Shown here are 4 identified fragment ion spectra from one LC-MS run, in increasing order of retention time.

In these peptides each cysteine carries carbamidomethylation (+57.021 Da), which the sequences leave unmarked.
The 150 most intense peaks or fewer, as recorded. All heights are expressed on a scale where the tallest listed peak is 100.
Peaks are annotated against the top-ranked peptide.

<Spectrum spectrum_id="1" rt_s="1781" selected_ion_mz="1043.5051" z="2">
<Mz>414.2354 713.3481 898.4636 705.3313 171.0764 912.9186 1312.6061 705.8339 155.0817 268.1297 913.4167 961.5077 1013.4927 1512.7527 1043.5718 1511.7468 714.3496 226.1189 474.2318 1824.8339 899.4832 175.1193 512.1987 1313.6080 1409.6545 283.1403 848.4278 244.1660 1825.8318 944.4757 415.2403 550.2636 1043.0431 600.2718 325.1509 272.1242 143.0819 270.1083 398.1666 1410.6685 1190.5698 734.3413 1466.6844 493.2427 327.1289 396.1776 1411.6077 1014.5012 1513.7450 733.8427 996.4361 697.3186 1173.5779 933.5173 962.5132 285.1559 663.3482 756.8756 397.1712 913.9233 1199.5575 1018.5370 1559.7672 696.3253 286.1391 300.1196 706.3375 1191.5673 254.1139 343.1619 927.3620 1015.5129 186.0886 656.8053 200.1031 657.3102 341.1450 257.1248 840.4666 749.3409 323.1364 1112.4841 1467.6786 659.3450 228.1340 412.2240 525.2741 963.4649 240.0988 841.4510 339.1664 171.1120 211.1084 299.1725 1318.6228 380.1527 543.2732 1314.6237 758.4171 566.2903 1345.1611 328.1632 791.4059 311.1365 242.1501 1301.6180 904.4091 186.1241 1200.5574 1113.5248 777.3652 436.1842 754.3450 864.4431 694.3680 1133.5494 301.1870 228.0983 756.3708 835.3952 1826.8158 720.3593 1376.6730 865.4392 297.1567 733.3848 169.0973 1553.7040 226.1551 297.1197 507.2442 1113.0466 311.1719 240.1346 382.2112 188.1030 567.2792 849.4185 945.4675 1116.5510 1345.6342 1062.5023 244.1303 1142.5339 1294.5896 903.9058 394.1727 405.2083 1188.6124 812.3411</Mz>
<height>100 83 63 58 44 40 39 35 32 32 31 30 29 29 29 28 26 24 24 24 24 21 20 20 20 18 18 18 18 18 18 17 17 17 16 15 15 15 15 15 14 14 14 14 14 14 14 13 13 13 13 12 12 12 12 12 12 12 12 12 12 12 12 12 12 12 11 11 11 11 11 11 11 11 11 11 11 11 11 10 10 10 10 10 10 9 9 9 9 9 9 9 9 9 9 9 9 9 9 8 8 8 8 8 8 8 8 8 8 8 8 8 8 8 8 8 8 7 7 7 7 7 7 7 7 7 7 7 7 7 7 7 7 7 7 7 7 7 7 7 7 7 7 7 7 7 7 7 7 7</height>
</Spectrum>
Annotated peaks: {"175.1193": "y1+", "200.1031": "b2+", "240.0988": "b3-NH3+", "257.1248": "b3+", "311.1365": "b4-NH3+", "328.1632": "b4+", "405.2083": "y3+", "567.2792": "y10++", "749.3409": "y6+", "1062.5023": "y9+", "1133.5494": "y10+", "1190.5698": "y11+", "1191.5673": "y11+ 13C", "1318.6228": "y12+", "1559.7672": "y15+"}
Top candidate: AQGAAQGAIQGAVVDTQDTER
Match probability: 0.90
Next best: none close
Species: Felis catus; Measured neutral mass: 2084.996 Da

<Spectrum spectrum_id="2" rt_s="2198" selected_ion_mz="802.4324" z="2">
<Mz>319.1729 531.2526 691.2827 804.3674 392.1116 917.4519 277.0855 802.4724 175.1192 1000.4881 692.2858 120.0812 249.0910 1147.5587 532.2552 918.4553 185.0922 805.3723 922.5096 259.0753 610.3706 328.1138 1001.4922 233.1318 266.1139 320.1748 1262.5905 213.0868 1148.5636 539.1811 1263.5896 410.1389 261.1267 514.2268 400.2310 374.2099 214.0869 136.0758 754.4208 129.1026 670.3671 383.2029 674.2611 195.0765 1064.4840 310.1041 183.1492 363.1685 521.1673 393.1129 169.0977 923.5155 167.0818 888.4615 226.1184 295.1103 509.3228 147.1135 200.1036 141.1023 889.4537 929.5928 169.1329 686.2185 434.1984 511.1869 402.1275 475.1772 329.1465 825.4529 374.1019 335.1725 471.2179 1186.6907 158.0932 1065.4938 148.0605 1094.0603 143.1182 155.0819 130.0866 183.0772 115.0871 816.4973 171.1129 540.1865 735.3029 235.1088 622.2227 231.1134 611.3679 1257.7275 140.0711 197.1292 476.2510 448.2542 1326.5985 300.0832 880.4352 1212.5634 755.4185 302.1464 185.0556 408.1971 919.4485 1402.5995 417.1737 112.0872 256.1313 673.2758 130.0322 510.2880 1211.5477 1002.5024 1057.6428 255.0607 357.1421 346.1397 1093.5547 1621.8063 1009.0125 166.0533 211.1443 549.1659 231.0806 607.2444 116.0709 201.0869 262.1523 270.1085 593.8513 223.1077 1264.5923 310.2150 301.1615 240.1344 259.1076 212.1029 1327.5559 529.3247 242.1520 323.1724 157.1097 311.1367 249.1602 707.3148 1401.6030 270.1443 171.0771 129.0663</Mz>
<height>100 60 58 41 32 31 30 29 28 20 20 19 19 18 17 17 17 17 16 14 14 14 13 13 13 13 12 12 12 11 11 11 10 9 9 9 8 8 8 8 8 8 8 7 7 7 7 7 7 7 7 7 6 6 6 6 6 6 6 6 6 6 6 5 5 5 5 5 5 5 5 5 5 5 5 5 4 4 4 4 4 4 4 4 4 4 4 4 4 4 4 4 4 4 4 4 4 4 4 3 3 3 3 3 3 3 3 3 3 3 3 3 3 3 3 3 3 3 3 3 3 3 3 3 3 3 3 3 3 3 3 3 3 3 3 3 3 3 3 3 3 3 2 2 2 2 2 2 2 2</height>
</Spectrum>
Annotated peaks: {"112.0872": "imm(R-NH3)", "141.1023": "a2+", "148.0605": "y1+", "169.0977": "b2+", "201.0869": "y2-H2O+", "240.1344": "b3+", "329.1465": "y3-H2O+", "509.3228": "b5+", "529.3247": "b10++", "593.8513": "b11++", "816.4973": "b8+", "929.5928": "b9+", "1057.6428": "b10+", "1186.6907": "b11+", "1257.7275": "b12+"}
Top candidate: APALRPPLLQEAQAE
Match probability: 0.90
Next best: none close
Species: Felis catus; Measured neutral mass: 1602.850 Da
Likely interfering peptide: M[Oxidation]EDFM[Oxidation]LLCPDGSR [z=2] - y1+ 175.1192, y2+ 262.1523, b2+ 277.0855, y3+ 319.1729, b3+ 392.1116, y4+ 434.1984, y5+ 531.2526, b4+ 539.1811, b5+ 686.2185, y6+ 691.2827, y7+ 804.3674, y8+ 917.4519, y9+ 1064.4840, y10+ 1211.5477

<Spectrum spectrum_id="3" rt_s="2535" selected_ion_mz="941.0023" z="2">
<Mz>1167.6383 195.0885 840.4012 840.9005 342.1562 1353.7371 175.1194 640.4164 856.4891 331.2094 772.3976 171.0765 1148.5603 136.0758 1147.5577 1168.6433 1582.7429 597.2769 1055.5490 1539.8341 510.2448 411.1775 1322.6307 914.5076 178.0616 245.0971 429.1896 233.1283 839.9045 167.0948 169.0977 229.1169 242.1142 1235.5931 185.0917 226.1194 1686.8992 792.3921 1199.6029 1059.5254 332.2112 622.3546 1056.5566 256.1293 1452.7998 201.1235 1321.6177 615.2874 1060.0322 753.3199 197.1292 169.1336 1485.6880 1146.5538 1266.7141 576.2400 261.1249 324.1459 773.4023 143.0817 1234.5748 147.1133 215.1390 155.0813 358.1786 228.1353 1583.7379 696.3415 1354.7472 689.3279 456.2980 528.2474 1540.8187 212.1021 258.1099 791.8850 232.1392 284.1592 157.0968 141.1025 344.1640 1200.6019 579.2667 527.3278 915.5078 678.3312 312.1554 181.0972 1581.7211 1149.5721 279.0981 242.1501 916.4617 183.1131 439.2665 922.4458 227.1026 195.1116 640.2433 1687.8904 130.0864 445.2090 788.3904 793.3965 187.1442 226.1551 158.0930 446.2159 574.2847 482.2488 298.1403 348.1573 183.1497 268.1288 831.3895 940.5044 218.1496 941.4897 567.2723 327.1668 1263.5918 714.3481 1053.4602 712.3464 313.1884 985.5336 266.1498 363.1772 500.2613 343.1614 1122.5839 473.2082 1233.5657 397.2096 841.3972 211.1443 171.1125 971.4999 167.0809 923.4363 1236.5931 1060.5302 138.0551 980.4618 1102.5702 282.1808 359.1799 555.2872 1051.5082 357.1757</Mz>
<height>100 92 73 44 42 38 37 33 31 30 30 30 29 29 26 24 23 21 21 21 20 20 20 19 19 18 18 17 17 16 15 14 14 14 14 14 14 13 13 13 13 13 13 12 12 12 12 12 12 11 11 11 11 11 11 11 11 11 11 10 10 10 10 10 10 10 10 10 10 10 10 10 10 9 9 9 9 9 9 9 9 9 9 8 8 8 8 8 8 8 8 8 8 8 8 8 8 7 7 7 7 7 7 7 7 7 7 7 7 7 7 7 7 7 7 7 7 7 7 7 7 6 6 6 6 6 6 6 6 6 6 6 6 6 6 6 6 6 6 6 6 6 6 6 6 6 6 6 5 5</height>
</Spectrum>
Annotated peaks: {"158.0930": "y1-NH3+", "167.0948": "a2+", "175.1194": "y1+", "195.0885": "b2+", "266.1498": "int SVP-H2O", "282.1808": "int IAP", "284.1592": "int SVP", "312.1554": "int PVD", "324.1459": "b3-H2O+", "342.1562": "b3+", "343.1614": "b3+ 13C", "397.2096": "int DIAP", "411.1775": "b4-H2O+", "429.1896": "b4+", "439.2665": "y4-NH3+", "456.2980": "y4+", "500.2613": "a5+", "510.2448": "b5-H2O+", "527.3278": "y5+", "528.2474": "b5+", "597.2769": "b6-H2O+", "615.2874": "b6+", "640.4164": "y6+", "696.3415": "b7-H2O+", "714.3481": "b7+", "856.4891": "y8+", "971.4999": "y9+", "1167.6383": "y11+", "1168.6433": "y11+ 13C", "1266.7141": "y12+", "1353.7371": "y13+", "1354.7472": "y13+ 13C", "1452.7998": "y14+", "1539.8341": "y15+", "1686.8992": "y16+", "1687.8904": "y16+ 13C"}
Top candidate: GHFSVSVPVDTDIAPIAR
Match probability: 0.99
Next best: none close
Species: Felis catus; Measured neutral mass: 1879.990 Da

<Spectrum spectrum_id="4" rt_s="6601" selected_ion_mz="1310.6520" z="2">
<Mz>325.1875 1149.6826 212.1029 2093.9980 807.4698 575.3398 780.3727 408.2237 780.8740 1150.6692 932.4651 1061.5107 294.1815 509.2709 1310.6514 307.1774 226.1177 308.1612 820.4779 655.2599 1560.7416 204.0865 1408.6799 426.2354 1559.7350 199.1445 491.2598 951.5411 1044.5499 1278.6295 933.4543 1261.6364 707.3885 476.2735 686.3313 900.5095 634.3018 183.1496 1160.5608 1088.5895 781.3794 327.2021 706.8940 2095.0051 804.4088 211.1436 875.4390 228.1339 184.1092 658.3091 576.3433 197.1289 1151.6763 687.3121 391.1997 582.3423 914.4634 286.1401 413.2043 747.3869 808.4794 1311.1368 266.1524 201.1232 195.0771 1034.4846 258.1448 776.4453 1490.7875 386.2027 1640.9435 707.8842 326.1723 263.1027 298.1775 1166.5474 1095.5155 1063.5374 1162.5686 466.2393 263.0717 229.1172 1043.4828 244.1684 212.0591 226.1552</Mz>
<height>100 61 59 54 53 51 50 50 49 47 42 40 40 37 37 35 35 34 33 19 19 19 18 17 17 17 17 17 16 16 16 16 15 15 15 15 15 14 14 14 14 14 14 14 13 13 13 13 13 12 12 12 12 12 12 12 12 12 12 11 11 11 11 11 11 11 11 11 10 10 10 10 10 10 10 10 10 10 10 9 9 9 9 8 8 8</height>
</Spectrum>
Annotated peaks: {"183.1496": "int PL-CO", "184.1092": "a2+", "195.0771": "b2-NH3+", "201.1232": "int LS", "211.1436": "int PL", "212.1029": "b2+", "229.1172": "int VE", "258.1448": "y2-NH3+", "286.1401": "int VEG", "298.1775": "int PLS", "307.1774": "b3-H2O+", "308.1612": "b3-NH3+", "325.1875": "b3+", "386.2027": "y3-H2O+", "408.2237": "b4-H2O+", "413.2043": "int PLSD", "426.2354": "b4+", "509.2709": "b5-H2O+", "634.3018": "y5+", "747.3869": "y6+", "804.4088": "y7+", "875.4390": "y8+", "914.4634": "y9-H2O+", "932.4651": "y9+", "1061.5107": "y10+", "1261.6364": "y12+", "1408.6799": "y13+", "2093.9980": "y19+", "2095.0051": "y19+ 13C"}
Top candidate: NPLTTPLSDCIFTVEGAGLTEEQK
Match probability: 0.99
Next best: none close
Species: Felis catus; Measured neutral mass: 2619.289 Da

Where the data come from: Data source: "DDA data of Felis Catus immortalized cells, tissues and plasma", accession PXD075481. Source organism: Felis catus. Sample conditions: material: brain tissue; health: healthy. The sample was digested using trypsin. Tandem mass spectra were obtained on Q Exactive HF by means of HCD fragmentation.